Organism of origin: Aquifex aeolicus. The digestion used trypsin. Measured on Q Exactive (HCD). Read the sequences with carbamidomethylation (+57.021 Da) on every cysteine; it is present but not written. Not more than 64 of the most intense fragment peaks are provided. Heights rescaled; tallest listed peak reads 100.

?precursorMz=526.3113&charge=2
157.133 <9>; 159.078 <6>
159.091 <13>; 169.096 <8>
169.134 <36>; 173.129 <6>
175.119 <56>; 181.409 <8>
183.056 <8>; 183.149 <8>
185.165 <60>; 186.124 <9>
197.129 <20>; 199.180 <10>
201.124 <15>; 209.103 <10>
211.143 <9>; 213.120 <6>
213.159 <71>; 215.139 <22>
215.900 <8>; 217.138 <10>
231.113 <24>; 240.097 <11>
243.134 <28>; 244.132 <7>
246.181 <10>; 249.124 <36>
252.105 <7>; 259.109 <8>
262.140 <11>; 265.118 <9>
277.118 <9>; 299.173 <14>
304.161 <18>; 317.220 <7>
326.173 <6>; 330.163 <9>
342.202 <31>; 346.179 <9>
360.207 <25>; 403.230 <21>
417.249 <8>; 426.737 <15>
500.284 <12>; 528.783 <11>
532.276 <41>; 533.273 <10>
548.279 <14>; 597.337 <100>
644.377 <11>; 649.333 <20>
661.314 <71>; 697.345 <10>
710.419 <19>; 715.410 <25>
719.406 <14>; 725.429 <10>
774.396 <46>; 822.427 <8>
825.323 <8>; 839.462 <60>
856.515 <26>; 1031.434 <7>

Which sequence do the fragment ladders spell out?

The precursor m/z of 526.3113 at charge 2+ translates to a neutral mass of 1050.608 Da.

In the y series, reading runs from the C-terminus and begins at water plus a proton (19.018):
y1 175.119: +156.101 = R
y2 304.161: +129.042 = E
y3 403.230: +99.069 = V
y4 500.284: +97.054 = P
y5 597.337: +97.053 = P
y6 710.419: +113.082 = L/I
y7 839.462: +129.043 = E
Going from the last y ion to the whole peptide (MH+): 212.15 = a gap, perhaps L/I + V

Series: b; read from: N-terminus; start: a proton (1.007):
b2 213.159: +212.152 = a gap, perhaps L/I + V
b3 342.202: +129.043 = E

Together the steps give <212.152>ELPPVER, with each open stretch written as its mass. Read L as L or I.

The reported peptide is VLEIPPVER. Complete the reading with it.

212.152 = VL (calculated 212.152)
Peptide mass: 1050.607 Da (calculated).

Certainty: confident
Peak labels: y5 (597.337) | b2 (213.159) | y7 (839.462) | a2 (185.165) | y1 (175.119) | b3 (342.202) | y3 (403.230) | y6 (710.419) | y2 (304.161) | y5 2+ (299.173) | y4 (500.284) | int PVE (326.173)